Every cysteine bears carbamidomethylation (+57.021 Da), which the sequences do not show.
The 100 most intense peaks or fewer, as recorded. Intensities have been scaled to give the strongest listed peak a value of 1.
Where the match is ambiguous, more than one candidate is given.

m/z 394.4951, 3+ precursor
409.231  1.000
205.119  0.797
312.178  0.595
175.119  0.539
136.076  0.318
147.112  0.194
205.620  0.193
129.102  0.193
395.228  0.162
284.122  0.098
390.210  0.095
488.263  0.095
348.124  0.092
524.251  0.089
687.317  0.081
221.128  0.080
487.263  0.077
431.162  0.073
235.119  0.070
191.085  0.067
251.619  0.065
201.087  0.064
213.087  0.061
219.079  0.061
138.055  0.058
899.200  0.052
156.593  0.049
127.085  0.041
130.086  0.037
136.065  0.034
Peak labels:
- y1 +R, 175.119
- y2 +H, 312.178
- y2^2, 156.593
- y3 +P, 409.231
- y3^2, 205.119
- y4 +D, 524.251
- y5 +Y, 687.317
- b2 +M[Oxidation]A, 219.079
- b3 +E, 348.124
- b3-CH4SO, 284.122
- b4-CH4SO, 431.162
- a2, 191.085
- int AE, 201.087
- int DP, 213.087
- int PH, 235.119
- imm(Y), 136.076
- y3^2 isotope, 205.620
Matches: {"M[Oxidation]AEM[Oxidation]YDPHR": 0.99}
Modified residues: oxidation on M1 and oxidation on M4 | Monoisotopic mass: 1180.4641 Da | Mass error: -0.6 ppm | Backbone bonds with an ion: 7 of 8 | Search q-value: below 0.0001 | From protein: Vacuolar protein sorting-associated protein 37A (LOC113498774, A0A7E5W256) | Organism: Trichoplusia ni | Observed mass: 1180.463 Da

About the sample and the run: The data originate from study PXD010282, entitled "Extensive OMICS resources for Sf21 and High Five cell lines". Species in the dataset: Spodoptera frugiperda and Trichoplusia ni. Sample conditions: strain: High Five; material: cells; extract: tryptic peptides, high pH reversed-phase prefractionated; method: MaxQuant Andromeda peak list, HCD FTMS. Proteolysis: trypsin. Fragment m/z values are singly charged equivalents where a charge could be assigned, and as recorded otherwise.